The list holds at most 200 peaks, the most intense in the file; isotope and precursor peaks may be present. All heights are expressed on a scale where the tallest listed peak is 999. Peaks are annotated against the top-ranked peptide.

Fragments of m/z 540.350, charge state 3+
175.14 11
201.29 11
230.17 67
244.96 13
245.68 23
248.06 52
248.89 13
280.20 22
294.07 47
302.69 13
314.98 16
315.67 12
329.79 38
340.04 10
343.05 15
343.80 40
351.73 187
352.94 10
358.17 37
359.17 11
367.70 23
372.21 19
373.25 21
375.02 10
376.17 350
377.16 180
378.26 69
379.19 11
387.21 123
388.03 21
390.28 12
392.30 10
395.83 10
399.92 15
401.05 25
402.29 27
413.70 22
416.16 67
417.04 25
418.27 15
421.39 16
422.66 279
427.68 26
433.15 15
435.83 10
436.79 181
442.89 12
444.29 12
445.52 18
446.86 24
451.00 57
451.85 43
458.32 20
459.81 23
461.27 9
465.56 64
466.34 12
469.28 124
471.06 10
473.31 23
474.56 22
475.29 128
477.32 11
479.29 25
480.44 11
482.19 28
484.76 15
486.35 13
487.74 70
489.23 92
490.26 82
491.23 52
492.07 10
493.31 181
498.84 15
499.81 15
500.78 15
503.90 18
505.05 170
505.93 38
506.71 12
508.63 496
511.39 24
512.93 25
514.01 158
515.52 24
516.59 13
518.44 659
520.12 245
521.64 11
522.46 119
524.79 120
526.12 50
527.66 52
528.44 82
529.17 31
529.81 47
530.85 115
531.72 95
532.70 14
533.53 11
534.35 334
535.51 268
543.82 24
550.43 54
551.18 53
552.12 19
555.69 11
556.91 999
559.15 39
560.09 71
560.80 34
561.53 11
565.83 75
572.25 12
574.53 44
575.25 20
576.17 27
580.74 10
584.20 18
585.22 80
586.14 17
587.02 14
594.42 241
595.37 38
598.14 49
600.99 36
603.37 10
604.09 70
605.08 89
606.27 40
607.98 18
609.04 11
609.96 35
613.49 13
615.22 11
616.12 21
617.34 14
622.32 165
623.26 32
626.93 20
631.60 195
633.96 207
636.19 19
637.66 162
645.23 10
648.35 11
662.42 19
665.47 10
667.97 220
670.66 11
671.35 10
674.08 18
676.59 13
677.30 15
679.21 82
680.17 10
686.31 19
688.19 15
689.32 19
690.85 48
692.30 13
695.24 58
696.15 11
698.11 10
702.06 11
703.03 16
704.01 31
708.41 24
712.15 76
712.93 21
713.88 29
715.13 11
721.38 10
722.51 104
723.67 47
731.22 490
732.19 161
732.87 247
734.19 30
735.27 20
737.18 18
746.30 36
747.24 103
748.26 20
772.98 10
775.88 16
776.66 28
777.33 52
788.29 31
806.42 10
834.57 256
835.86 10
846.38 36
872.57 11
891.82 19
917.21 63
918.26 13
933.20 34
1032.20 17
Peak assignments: 376.17: y1 | 505.05: y2 | 633.96: y3 | 747.24: y4 | 846.38: y5 | 387.21: b3++ | 436.79: b4++ | 493.31: b5++ | 622.32: b7++ | 534.35: parent-H2O+++ | 505.93: y2 13C | 748.26: y4 13C
Potential peptides:
#1 (tmt)-K(tmt)VSVLEEK(tmt) (prob. 99%)
PTMs: a TMT 6/10/11-plex tag on the N-terminus, a TMT 6/10/11-plex tag on K1 and a TMT 6/10/11-plex tag on K8
Theoretical neutral mass: 1618.0274 Da
Matched intensity: 15%
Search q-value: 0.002
Protein: Thyroid hormone receptor interactor 11 (Trip11, B2RY51)
Residues: 1609-1616
Organism: Mus musculus
Neutral mass: 1618.028 Da
Residues the ladder does not order: K1-S3

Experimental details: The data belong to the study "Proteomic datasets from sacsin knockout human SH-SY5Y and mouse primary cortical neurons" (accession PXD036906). Material from Mus musculus was analysed. Cleavage enzyme: trypsin. Precursor fragmentation: CID. Expect fragment mass errors of up to 0.5 m/z.